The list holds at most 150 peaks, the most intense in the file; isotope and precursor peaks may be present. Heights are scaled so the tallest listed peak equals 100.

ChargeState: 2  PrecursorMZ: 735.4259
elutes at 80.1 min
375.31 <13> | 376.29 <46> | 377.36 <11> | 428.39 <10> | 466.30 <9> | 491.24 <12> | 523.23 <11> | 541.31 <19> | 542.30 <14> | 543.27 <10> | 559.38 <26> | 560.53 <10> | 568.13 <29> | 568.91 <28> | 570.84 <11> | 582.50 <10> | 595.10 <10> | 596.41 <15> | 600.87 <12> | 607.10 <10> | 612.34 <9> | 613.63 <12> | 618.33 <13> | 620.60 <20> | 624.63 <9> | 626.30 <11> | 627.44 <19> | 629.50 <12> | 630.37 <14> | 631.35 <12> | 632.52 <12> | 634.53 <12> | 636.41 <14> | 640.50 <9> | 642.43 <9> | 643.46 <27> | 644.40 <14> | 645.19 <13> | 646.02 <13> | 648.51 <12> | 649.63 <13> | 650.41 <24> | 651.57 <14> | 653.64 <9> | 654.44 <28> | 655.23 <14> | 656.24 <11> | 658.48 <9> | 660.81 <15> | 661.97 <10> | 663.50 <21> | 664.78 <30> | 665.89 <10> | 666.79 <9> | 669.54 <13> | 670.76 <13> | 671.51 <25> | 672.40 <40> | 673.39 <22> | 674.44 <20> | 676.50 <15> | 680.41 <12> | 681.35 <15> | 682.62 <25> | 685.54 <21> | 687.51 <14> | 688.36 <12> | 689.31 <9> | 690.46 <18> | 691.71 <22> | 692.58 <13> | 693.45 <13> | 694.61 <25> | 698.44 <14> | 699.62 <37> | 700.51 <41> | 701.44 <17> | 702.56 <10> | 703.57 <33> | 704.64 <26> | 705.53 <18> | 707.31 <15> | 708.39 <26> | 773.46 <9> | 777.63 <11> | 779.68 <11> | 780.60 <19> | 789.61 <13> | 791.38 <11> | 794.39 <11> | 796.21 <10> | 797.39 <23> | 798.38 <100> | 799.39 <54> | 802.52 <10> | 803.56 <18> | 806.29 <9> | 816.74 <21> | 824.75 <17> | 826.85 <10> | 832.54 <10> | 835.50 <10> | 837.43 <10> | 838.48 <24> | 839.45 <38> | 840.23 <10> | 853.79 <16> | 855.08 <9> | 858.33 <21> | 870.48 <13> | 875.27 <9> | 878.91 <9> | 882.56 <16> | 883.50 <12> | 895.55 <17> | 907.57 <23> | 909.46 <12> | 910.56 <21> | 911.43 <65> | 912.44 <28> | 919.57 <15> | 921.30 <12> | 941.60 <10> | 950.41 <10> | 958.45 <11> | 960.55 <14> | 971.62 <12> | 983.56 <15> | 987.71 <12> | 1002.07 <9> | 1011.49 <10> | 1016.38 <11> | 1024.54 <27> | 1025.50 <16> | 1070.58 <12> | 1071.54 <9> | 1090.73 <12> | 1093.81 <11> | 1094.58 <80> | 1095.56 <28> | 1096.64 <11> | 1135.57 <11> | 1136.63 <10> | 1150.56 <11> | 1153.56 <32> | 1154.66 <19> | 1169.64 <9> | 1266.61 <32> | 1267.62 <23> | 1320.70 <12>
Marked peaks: y3 +PQK[Label:2H(4)] at 376.29, y4 +D at 491.24, y7 +GSY at 798.38, y8 +L at 911.43, y9 +L at 1024.54, y10 +E at 1153.56, y11 +I at 1266.61, b5 at 559.38, b6 +L at 672.40, b10 at 1094.58, b5-18 at 541.31, b6-18 or y5 at 654.44, y3 13C at 377.36, b5 13C at 560.53, b6 13C at 673.39, y7 13C at 799.39, y8 13C at 912.44, y9 13C at 1025.50, b10 13C at 1095.56, y10 13C at 1154.66, y11 13C at 1267.62
Proposed peptide: AK[Label:2H(4)]IELLGSYDPQK[Label:2H(4)], probability 0.99
PTMs: a SILAC label on K2 and a SILAC label on K13
Molecular formula: C66H100[2H]8N16O21
Precursor mass error: -0.3 ppm
Bonds covered: 7 of 12
Taxon: Homo sapiens
Precursor neutral mass: 1468.837 Da
Order not shown by the fragments: A1-K2, G7-Y9, P11-K13

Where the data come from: The sample analysed here came from Homo sapiens. Recorded for this sample: strain: RPE-1; material: cell lysate; extract: GFP nanotrap immunoprecipitation; silac channels: GFP (light), GFP-SNX3 (medium), GFP-SNX12 (heavy). Digestion was done with trypsin. Fragmentation by CID; spectra measured on LTQ Orbitrap Velos. Fragment masses are of low resolution, good to about 0.5 m/z.